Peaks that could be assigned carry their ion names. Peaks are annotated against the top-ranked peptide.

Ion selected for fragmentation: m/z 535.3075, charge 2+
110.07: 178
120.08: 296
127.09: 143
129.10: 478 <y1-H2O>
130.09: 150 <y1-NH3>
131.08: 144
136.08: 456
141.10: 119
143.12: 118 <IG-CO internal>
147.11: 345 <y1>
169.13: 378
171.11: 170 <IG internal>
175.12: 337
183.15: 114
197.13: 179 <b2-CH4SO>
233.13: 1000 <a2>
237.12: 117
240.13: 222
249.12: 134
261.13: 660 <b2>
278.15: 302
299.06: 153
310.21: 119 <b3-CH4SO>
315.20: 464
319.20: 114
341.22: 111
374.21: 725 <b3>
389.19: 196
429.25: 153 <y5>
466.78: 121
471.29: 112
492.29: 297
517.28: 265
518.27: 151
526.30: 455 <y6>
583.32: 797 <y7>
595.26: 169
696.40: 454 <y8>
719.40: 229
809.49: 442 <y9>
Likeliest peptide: M[Oxidation]ILIGPPGAGK
Reliability: 99%
PTMs: oxidation on M1; Molecular formula: C48H84N12O13S; Theoretical neutral mass: 1068.6002 Da; Cleavages seen: 6 of 10; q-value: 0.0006; Species: Phaffia rhodozyma; Precursor neutral mass: 1068.600 Da

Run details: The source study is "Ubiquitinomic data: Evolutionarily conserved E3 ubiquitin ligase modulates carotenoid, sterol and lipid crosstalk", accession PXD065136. organism=Phaffia rhodozyma. Sample conditions: strain: CBS 6938; material: cells; time: 12 h culture; extract: K-ε-GG ubiquitin remnant peptide enrichment. The peptides result from digestion with trypsin. Setup: Q Exactive HF-X, HCD.